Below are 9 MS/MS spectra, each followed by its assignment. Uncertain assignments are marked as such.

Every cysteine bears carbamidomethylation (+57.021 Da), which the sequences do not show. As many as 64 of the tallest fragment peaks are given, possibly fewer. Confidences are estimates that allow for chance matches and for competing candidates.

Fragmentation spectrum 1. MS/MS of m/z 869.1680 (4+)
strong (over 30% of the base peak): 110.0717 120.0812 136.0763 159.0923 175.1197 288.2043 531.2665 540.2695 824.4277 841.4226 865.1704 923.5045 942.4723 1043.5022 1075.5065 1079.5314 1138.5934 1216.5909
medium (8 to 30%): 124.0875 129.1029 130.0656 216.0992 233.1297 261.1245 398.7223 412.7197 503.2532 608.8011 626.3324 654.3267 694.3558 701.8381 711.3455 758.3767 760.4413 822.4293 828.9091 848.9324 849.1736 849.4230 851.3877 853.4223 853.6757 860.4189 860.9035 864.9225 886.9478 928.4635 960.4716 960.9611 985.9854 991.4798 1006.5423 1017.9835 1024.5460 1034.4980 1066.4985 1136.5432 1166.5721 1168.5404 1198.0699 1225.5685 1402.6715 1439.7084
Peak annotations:
175.1197	y1
288.2043	y2
694.3558	y5
841.4226	y6
942.4723	y7
1079.5314	y8
540.2695	y8 2+
1216.5909	y9
608.8011	y9 2+
1402.6715	y10
701.8381	y10 2+
758.3767	y11 2+
822.4293	y12 2+
886.9478	y13 2+
960.4716	y14 2+
1017.9835	y15 2+
1075.5065	y16 2+
1168.5404	y17 2+
1225.5685	y18 2+
261.1245	b2
503.2532	b4
923.5045	b8
1024.5460	b9
1138.5934	b10
1439.7084	b12
851.3877	b14 2+
1198.0699	b19 2+
531.2665	y8-H2O 2+
928.4635	y14-CH4SO 2+
985.9854	y15-CH4SO 2+
1043.5022	y16-CH4SO 2+
1066.4985	y16-H2O 2+
1136.5432	y17-CH4SO 2+
1006.5423	b9-H2O
654.3267	b11-NH3 2+
711.3455	b12-H2O 2+
233.1297	a2
216.0992	int. TN
110.0717	imm. H
120.0812	imm. F
136.0763	imm. Y
159.0923	imm. W
Peptide matches: {"YPIEHGIITNWDDM[Oxidation]EKIWHHTFYNELR": "confident"}
Monoisotopic mass: 3472.6299 Da | Intensity explained: 76%

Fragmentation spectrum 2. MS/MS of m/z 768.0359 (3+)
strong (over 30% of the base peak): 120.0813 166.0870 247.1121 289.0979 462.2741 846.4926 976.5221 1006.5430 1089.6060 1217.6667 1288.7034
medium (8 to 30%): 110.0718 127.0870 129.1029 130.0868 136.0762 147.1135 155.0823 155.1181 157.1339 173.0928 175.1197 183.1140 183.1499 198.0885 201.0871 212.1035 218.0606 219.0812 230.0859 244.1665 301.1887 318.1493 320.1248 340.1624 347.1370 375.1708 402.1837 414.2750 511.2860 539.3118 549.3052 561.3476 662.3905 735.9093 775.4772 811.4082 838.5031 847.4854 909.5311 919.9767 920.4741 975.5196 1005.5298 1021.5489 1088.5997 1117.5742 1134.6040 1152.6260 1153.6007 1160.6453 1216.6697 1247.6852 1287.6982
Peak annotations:
175.1197	y1
539.3118	y4
838.5031	y7
909.5311	y8
1152.6260	y10
920.4741	y16 2+
201.0871	b2
1021.5489	y9-NH3
511.2860	y9-NH3 2+
1134.6040	y10-H2O
1247.6852	y11-H2O
173.0928	a2
110.0718	imm. H
Peptide matches: {"AEDM[Oxidation]AELTCLNEASVLHNLR": "probable"}
Monoisotopic mass: 2301.0729 Da | Intensity explained: 13% | Protein: Myosin-14 (MYH14, Q7Z406) | Taxon: Homo sapiens

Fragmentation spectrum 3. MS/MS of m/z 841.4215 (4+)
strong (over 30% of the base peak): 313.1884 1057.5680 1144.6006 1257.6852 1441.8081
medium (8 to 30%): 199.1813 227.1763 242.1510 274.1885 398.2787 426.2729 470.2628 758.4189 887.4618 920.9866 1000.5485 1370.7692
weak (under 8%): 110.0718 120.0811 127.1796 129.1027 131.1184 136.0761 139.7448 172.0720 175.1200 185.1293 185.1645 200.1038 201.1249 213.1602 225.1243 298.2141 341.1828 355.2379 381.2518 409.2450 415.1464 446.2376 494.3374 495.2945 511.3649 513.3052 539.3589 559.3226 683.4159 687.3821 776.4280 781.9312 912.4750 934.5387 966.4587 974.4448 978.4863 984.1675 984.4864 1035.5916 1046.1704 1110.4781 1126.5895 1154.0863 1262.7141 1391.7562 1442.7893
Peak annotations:
175.1200	y1
934.5387	y7
1035.5916	y8
1262.7141	y10
1391.7562	y11
920.9866	y15 2+
1154.0863	y19 2+
1046.1704	y27 3+
227.1763	b2
298.2141	b3
513.3052	y4-NH3
687.3821	y11-H2O 2+
912.4750	y15-NH3 2+
199.1813	a2
110.0718	imm. H
120.0811	imm. F
136.0761	imm. Y
Peptide matches: {"ILADPSDDTKGFFDPNTHENLTYLQLLER": "probable"}
Monoisotopic mass: 3361.6467 Da | Intensity explained: 13% | Protein: Epiplakin (EPPK1, P58107) | Taxon: Homo sapiens

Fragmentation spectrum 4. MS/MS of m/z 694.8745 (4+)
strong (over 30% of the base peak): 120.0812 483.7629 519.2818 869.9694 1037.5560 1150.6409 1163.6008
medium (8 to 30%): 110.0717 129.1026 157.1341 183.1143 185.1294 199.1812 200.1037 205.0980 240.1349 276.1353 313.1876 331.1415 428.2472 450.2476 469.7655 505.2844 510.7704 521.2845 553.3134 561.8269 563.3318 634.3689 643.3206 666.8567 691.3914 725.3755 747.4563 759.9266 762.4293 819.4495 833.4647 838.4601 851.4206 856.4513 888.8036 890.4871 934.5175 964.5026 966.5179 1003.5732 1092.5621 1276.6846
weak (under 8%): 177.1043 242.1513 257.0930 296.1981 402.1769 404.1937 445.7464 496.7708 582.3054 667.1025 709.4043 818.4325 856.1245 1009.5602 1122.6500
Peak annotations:
709.4043	y12 2+
759.9266	y13 2+
869.9694	y15 2+
856.1245	y22 3+
510.7704	b9-H2O 2+
120.0812	imm. F
856.4513	y22 3+ iso1
Peptide matches: {"LPNDLEDLKGYTSLSLFLQRPNSR": "possible"}

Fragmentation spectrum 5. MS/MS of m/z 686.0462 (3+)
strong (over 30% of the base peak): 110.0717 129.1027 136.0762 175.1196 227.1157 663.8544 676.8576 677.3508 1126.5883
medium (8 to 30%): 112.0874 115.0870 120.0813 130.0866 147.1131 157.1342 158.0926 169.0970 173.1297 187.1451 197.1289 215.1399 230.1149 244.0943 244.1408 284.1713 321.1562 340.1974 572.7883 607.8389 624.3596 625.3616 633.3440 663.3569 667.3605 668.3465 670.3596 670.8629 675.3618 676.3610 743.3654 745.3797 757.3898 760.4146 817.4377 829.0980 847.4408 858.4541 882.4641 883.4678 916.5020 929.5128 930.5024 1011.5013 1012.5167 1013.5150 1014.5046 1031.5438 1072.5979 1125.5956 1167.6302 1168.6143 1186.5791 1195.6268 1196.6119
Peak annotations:
147.1131	y1
284.1713	y2
663.3569	y5
760.4146	y6
817.4377	y7
916.5020	y8
1072.5979	y10
215.1399	b2
129.1027	y1-H2O
130.0866	y1-NH3
197.1289	b2-H2O
187.1451	a2
110.0717	imm. H
Peptide matches: {"LTVNEAVKEGVVGPELHHK": "probable"}
Monoisotopic mass: 2055.1113 Da | Intensity explained: 22% | Protein: Plectin (PLEC, Q15149) | Taxon: Homo sapiens

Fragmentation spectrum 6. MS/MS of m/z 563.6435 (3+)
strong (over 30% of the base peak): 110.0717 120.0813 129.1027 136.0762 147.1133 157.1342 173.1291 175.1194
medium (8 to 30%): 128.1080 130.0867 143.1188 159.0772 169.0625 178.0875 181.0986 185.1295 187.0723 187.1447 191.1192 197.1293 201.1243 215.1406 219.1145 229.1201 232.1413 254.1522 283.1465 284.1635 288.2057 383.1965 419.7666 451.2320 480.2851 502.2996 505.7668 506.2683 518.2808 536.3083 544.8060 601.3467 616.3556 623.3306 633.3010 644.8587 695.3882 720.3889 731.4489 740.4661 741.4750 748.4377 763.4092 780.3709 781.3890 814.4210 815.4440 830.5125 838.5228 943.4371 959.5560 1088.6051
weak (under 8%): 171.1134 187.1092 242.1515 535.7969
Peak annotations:
147.1133	y1
502.2996	y4
731.4489	y6
830.5125	y7
959.5560	y8
480.2851	y8 2+
1088.6051	y9
544.8060	y9 2+
601.3467	y10 2+
644.8587	y11 2+
695.3882	y12 2+
187.0723	b2
129.1027	y1-H2O
130.0867	y1-NH3
535.7969	y9-H2O 2+
169.0625	b2-H2O
383.1965	b4-H2O
159.0772	a2
Peptide matches: {"EGLTSIEEVTKNLQK": "confident"}
Monoisotopic mass: 1687.8992 Da | Intensity explained: 28% | Protein: Plectin (PLEC, Q15149) | Taxon: Homo sapiens

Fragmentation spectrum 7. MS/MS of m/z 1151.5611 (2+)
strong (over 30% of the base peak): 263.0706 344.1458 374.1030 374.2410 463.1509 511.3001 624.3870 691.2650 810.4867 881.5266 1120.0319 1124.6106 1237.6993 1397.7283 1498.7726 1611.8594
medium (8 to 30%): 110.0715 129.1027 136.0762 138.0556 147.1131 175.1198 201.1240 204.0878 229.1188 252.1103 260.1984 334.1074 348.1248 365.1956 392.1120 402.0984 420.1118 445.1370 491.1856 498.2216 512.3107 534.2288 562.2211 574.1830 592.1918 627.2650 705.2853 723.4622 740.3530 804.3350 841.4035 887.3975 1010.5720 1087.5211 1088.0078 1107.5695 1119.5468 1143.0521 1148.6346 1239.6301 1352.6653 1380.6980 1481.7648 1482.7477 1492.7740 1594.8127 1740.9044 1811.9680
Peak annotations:
147.1131	y1
260.1984	y2
374.2410	y3
511.3001	y4
624.3870	y5
723.4622	y6
810.4867	y7
881.5266	y8
1010.5720	y9
1124.6106	y10
1237.6993	y11
1397.7283	y12
1498.7726	y13
1611.8594	y14
1740.9044	y15
229.1188	b2
344.1458	b3
491.1856	b4
562.2211	b5
691.2650	b6
129.1027	y1-H2O
1107.5695	y10-NH3
1380.6980	y12-NH3
1481.7648	y13-NH3
1594.8127	y14-NH3
498.2216	b5-CH4SO
627.2650	b6-CH4SO
740.3530	b7-CH4SO
841.4035	b8-CH4SO
887.3975	b8-H2O
201.1240	a2
534.2288	a5
1143.0521	precursor-NH3 2+
252.1103	int. HN
263.0706	int. DM[Oxidation]
334.1074	int. DM[Oxidation]A
348.1248	int. M[Oxidation]AE
365.1956	int. LHN
374.1030	int. EDM[Oxidation]-H2O
392.1120	int. EDM[Oxidation]
463.1509	int. EDM[Oxidation]A
110.0715	imm. H
Peptide matches: {"VEDM[Oxidation]AELTCLNEASVLHNLK": "confident"}
Monoisotopic mass: 2301.0981 Da | Intensity explained: 76%

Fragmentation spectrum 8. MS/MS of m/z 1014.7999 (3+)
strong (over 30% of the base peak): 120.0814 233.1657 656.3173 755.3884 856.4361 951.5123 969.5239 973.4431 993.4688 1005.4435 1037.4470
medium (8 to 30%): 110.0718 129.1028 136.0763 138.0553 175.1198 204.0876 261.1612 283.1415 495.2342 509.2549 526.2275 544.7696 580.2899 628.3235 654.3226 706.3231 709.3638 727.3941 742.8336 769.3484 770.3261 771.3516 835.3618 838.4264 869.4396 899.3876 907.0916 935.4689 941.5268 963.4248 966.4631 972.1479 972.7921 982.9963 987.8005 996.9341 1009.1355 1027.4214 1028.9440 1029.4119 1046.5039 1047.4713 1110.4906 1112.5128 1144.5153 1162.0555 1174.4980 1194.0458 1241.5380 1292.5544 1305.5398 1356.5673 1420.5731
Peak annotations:
175.1198	y1
770.3261	y6
1027.4214	y8
1174.4980	y9
1305.5398	y10
1420.5731	y11
1037.4470	y17 2+
1144.5153	y19 2+
1194.0458	y20 2+
261.1612	b2
656.3173	b6
755.3884	b7
856.4361	b8
969.5239	b9
869.4396	b16 2+
706.3231	y6-CH4SO
963.4248	y8-CH4SO
1241.5380	y10-CH4SO
1356.5673	y11-CH4SO
1005.4435	y17-CH4SO 2+
1028.9440	y17-NH3 2+
1112.5128	y19-CH4SO 2+
1162.0555	y20-CH4SO 2+
838.4264	b8-H2O
951.5123	b9-H2O
233.1657	a2
628.3235	a6
727.3941	a7
941.5268	a9
993.4688	precursor-CH4SO 3+
1009.1355	precursor-NH3 3+
283.1415	int. PGQ
526.2275	int. PGQQD
654.3226	int. PGQQDK
110.0718	imm. H
120.0814	imm. F
Peptide matches: {"FLSNGHVTIPGQQDKDMFQETM[Oxidation]EAM[Oxidation]R": "probable"}
Monoisotopic mass: 3041.3681 Da | Intensity explained: 69% | Protein: Myosin-9 (MYH9, P35579) | Taxon: Homo sapiens

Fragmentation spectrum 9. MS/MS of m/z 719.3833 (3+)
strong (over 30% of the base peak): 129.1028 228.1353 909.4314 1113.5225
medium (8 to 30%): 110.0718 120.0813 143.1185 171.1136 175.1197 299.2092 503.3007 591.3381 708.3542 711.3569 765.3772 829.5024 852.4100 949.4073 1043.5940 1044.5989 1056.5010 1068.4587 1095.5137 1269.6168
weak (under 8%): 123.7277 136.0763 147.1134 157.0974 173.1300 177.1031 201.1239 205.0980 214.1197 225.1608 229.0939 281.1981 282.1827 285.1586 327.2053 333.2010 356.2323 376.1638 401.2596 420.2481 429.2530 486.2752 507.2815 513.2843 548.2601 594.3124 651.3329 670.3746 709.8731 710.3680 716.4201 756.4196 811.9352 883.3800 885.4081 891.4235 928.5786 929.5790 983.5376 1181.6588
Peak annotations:
175.1197	y1
503.3007	y4
983.5376	y8
756.4196	y13 2+
201.1239	b2
486.2752	y4-NH3
811.9352	y14-NH3 2+
173.1300	a2
110.0718	imm. H
Peptide matches: {"LSSTQQSLAEKETHLTNLR": "probable"}
Monoisotopic mass: 2155.1233 Da | Intensity explained: 8% | Protein: ELKS/Rab6-interacting/CAST family member 1 (ERC1, Q8IUD2) | Taxon: Homo sapiens

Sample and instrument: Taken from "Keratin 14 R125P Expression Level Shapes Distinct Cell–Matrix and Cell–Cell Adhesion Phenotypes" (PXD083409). The sample analysed here came from Homo sapiens. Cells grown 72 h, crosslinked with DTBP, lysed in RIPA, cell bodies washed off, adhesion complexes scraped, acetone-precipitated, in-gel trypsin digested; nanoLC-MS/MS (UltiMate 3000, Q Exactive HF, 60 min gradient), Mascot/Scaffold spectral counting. Recorded for this sample: material: integrin adhesion complexes from keratinocytes; time: 72 h culture; extract: DTBP-crosslinked integrin adhesion complex isolation, in-gel trypsin digestion. The peptides come from proteins digested with trypsin. Instrument: Q Exactive HF.